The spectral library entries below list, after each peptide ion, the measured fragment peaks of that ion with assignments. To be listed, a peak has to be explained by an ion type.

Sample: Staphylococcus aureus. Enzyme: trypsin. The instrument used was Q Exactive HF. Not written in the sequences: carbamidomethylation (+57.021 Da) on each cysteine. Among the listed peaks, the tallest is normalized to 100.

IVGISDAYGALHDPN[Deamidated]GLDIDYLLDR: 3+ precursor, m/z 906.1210
201.1236; 5 [internal IS] / 207.1131; 8 [internal AY-28] / 213.1599; 35 [b(2)] / 235.1078; 7 [internal AY] /
251.1505; 6 [internal LH] / 253.0932; 24 [internal HD] / 258.1450; 6 [internal GIS] / 270.1814; 39 [b(3)] /
274.1033; 6 [internal SDA] / 292.1293; 6 [internal AYG] / 322.1883; 5 [internal ALH] / 366.1776; 10 [internal LHD] /
437.2127; 5 [internal ALHD] / 516.3155; 6 [y(4)] / 679.3774; 55 [y(5)] / 794.3995; 11 [y(6)] /
828.8996; 8 [y(14)^2] / 1022.5164; 11 [y(8)] / 1066.5249; 5 [y(19)^2] / 1167.5461; 7 [y(21)^2] /
1192.6215; 49 [y(10)] / 1252.5961; 6 [y(23)^2] / 1307.6493; 12 [y(11)] / 1386.6919; 13 [y(12)-18] /
1404.7006; 100 [y(12)] / 1519.7300; 18 [y(13)] / 1656.7833; 12 [y(14)]
Assignment confidence: very high, 99%

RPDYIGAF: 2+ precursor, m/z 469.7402
70.0658; 25 [imm. P] / 86.0970; 62 [imm. L/I] / 101.0713; 6 [internal GA-28] / 112.0874; 4 [imm. R-17] /
120.0811; 100 [imm. F] / 129.0660; 4 [internal GA] / 136.0758; 19 [imm. Y] / 143.1181; 5 [internal IG-28] /
166.0864; 79 [y(1)] / 171.1128; 5 [internal IG] / 237.1234; 5 [y(2)] / 254.1613; 6 [b(2)] /
352.1612; 4 [b(3)-17] / 369.1881; 29 [b(3)] / 532.2515; 23 [b(4)] / 617.3414; 6 [a(5)] /
645.3375; 3 [b(5)] / 674.3609; 5 [a(6)] / 702.3574; 19 [b(6)] / 745.3992; 17 [a(7)] /
773.3964; 3 [b(7)]
Assignment confidence: very high, 98%

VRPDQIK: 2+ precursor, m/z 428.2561
70.0658; 23 [imm. P] / 72.0815; 27 [imm. V] / 84.0450; 26 [imm. Q-17] / 84.0814; 60 [imm. K-17] /
86.0970; 100 [imm. L/I] / 88.0400; 4 [imm. D] / 101.0714; 11 [imm. Q] / 112.0873; 5 [imm. R-17] /
129.1025; 60 [y(1)-18] / 130.0865; 52 [y(1)-17] / 147.1129; 61 [y(1)] / 213.0875; 4 [internal PD] /
239.1504; 33 [b(2)-17] / 256.1770; 17 [b(2)] / 260.1971; 8 [y(2)] / 298.6617; 4 [b(5)^2] /
341.1457; 13 [internal PDQ] / 371.2277; 4 [y(3)-17] / 468.2568; 59 [b(4)] / 568.3206; 7 [a(5)] /
596.3152; 50 [b(5)] / 600.3353; 5 [y(5)]
Assignment confidence: high, 85%

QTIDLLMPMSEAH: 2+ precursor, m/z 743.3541
104.0533; 34 [imm. M] / 110.0717; 100 [imm. H] / 156.0769; 94 [y(1)] / 209.1035; 15 [y(2)-18] /
212.1031; 44 [b(2)-18] / 213.0869; 20 [b(2)-17] / 227.1140; 45 [y(2)] / 230.1134; 20 [b(2)] /
288.1187; 16 [internal SEA] / 316.1317; 19 [internal PMS] / 325.1873; 22 [b(3)-18] / 326.1707; 21 [b(3)-17] /
330.1654; 26 [internal TID] / 342.2020; 32 [internal IDL] / 440.2138; 44 [b(4)-18] / 441.1970; 61 [b(4)-17] /
443.1886; 35 [y(4)] / 445.1736; 19 [internal PMSE] / 516.2133; 28 [internal PMSEA] / 553.2997; 22 [b(5)-18] /
666.3831; 20 [b(6)-18] / 671.2817; 88 [y(6)] / 802.3224; 17 [y(7)]
Assignment confidence: very high, 99%